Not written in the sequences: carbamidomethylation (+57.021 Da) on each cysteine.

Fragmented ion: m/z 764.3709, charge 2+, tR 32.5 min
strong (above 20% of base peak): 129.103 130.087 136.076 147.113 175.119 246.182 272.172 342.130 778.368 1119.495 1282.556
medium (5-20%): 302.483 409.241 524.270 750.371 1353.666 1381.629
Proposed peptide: EIRESYPEDYVK
Estimated confidence: 0.90
Also possible: none close
Modifications: none
Molecular formula: C68H102N16O24
Precursor mass error: +1.3 ppm
Intensity explained: 83%
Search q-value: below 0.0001
Observed mass: 1526.727 Da
Stretches of unproven order: E1-Y6, P7-E8
Annotation: y1-H2O = 129.103, y1-NH3 = 130.087, immonium Y = 136.076, y1 = 147.113, y2 = 246.182, internal PED = 342.130, y3 = 409.241, y4 = 524.270, y6 = 750.371, b6 = 778.368, b9 = 1119.495, b10 = 1282.556, b11 = 1381.629

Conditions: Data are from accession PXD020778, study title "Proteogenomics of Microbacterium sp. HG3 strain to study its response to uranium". The sample under study is from Microbacterium sp. The sample: strain: HG3. The sample was digested using trypsin. The measurements were made on Q Exactive HF.